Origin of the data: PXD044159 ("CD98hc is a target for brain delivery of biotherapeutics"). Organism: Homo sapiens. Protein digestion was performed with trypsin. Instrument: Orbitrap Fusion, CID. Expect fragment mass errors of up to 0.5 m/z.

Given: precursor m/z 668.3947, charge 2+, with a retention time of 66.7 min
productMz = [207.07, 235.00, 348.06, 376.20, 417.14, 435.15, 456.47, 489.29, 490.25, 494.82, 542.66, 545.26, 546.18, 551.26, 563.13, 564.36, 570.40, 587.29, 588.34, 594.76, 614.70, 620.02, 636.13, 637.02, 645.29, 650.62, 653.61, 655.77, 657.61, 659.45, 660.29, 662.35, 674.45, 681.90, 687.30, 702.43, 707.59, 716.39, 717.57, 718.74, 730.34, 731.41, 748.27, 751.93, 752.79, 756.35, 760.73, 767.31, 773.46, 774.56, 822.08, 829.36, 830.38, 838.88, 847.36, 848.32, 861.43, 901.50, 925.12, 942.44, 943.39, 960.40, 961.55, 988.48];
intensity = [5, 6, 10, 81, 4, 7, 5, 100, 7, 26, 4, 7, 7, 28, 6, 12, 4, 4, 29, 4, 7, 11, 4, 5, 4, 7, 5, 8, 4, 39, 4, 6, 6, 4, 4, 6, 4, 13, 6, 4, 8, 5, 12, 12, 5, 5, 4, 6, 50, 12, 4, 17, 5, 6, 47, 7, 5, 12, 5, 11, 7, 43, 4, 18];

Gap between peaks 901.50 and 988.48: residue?
The observed gap, 86.98, agrees with the residue mass of serine (S), 87.03.

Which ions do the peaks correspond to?
a2 207.07
b2 235.00
b3 348.06
y1 376.20
b4-H2O 417.14
b4 435.15
y2 489.29
y2 iso1 490.25
y7++ 494.82
b5-H2O 545.26
y8++ 551.26
b5 563.13
y3-H2O 570.40
y3 588.34
p-H2O++ 659.45
y4 716.39
y4 iso1 717.57
b7-H2O 730.34
b7 748.27
y5-NH3 756.35
y5 773.46
y5 iso1 774.56
b8-H2O 829.36
b8 847.36
b8 iso1 848.32
y6 901.50
b9-H2O 942.44
b9 960.40
b9 iso1 961.55
y7 988.48

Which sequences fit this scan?
1. SFLSQGQVLK(+229.16) (firm, 99%)

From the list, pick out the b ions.
b2, b3, b4, b5, b7, b8 and b9.

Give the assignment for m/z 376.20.
The peak at m/z 376.20 belongs to y1, i.e. the last residue (K), charge 1+.

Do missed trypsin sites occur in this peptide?
None present.

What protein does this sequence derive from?
ATP synthase peripheral stalk subunit OSCP, mitochondrial (ATP5PO, P48047), residues 163 to 172.